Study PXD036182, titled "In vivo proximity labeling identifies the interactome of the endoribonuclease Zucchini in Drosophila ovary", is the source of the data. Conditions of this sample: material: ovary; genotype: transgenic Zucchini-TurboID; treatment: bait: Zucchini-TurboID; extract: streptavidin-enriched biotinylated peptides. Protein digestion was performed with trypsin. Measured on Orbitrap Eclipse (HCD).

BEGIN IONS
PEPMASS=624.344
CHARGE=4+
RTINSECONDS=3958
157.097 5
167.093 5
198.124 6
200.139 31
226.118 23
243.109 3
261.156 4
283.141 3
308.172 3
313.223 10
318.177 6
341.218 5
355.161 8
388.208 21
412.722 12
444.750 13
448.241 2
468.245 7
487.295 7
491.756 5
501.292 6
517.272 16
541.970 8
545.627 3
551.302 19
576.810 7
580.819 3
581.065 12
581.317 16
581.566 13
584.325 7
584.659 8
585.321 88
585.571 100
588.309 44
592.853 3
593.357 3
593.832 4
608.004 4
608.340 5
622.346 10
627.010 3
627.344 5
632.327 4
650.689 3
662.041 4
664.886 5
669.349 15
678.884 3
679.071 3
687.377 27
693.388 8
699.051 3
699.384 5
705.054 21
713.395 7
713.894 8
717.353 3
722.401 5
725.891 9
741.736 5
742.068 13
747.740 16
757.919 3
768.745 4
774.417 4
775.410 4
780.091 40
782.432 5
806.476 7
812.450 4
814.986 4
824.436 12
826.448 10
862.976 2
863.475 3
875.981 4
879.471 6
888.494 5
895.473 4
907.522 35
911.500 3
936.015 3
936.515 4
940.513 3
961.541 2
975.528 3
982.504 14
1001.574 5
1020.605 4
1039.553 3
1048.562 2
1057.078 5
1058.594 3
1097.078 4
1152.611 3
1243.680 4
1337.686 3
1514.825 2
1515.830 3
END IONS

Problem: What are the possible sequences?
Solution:
* GVPQEIIH[Carbamidomethyl]LIGQGISAHVAGAAGNK, probability 90%

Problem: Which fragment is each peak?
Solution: 157.097 b2, 243.109 internal GQG, 261.156 y2, 308.172 internal AHV, 318.177 y3, 355.161 internal PQE, 412.722 y9++, 448.241 y10++, 468.245 internal PQEI, 491.756 y11++, 517.272 y6, 576.810 y13++, 585.321 y23++++, 585.571 y23++++ iso1, 588.309 y7, 632.327 y14-NH3++, 662.041 y20+++, 669.349 y15++, 687.377 y8, 705.054 y21+++, 725.891 y16++, 747.740 y22+++, 775.410 internal PQEIIH[Carbamidomethyl], 780.091 y23+++, 782.432 y17++, 824.436 y9, 879.471 y18++, 895.473 y10, 936.015 y19++, 936.515 y19++ iso1, 982.504 y11, 1048.562 y21-NH3++, 1057.078 y21++, 1152.611 y13, 1337.686 y15